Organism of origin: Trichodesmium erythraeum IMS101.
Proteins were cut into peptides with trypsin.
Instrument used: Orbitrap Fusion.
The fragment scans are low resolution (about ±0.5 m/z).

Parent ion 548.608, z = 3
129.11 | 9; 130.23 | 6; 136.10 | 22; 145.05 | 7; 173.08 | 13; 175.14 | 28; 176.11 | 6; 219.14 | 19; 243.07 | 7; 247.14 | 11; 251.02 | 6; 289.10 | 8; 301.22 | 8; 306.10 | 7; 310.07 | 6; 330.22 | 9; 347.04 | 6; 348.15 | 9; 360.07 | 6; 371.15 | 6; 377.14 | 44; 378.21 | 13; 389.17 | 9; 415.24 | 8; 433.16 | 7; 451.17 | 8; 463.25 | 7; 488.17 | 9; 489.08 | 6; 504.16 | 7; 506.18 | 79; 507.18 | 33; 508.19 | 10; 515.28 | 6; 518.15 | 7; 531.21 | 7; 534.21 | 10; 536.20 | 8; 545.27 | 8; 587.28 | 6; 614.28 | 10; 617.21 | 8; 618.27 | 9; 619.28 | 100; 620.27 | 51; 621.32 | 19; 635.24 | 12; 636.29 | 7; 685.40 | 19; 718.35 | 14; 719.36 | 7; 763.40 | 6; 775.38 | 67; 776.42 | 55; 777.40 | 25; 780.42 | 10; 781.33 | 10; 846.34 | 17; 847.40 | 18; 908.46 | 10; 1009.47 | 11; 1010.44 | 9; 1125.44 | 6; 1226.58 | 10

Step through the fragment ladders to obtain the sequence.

A neutral mass of 1642.802 Da follows from the precursor at m/z 548.608 with charge 3+.

Reading the y ions from the C-terminus, with water plus a proton (19.018) as the start:
y1 175.14: +156.12 = R
y2 306.10: +130.96 = M
y3 377.14: +71.04 = A
y4 506.18: +129.04 = E
y5 619.28: +113.10 = L/I
y6 718.35: +99.07 = V
y7 775.38: +57.03 = G
y8 846.34: +70.96 = A
y9 1009.47: +163.13 = Y
From the end of the y ladder to the whole peptide (MH+): 634.34 = an open gap

b fragments, read from the N-terminus, starting with one proton (1.007):
b2 247.14: +246.13 = possibly D + M, or F + V, or M(+15.99) + V (order not shown)
b3 348.15: +101.01 = T
b 635.24: +287.09 = possibly M + R, or T + W (order not shown)

Together the steps give [246.13 Da]T[287.09 Da]YAGVLEAMR, with each open stretch written as its mass. L stands for leucine or isoleucine, which have the same mass.

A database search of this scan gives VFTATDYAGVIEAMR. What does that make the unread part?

246.13 Da is VF, whose residues add up to 246.137.
287.09 Da is ATD, whose residues add up to 287.112.
The whole peptide comes to 1642.802 Da, against 1642.802 measured.

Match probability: 99%
Ion assignments: [(136.10, "imm. Y"), (175.14, "y1"), (219.14, "a2"), (247.14, "b2"), (289.10, "y2-NH3"), (306.10, "y2"), (310.07, "y5^2"), (330.22, "b3-H2O"), (348.15, "b3"), (377.14, "y3"), (378.21, "y3 iso1"), (488.17, "y4-H2O"), (504.16, "b10-H2O^2"), (506.18, "y4"), (507.18, "y4 iso1"), (617.21, "b6-H2O"), (619.28, "y5"), (620.27, "y5 iso1"), (635.24, "b6"), (718.35, "y6"), (719.36, "y6 iso1"), (775.38, "y7"), (846.34, "y8"), (1009.47, "y9")]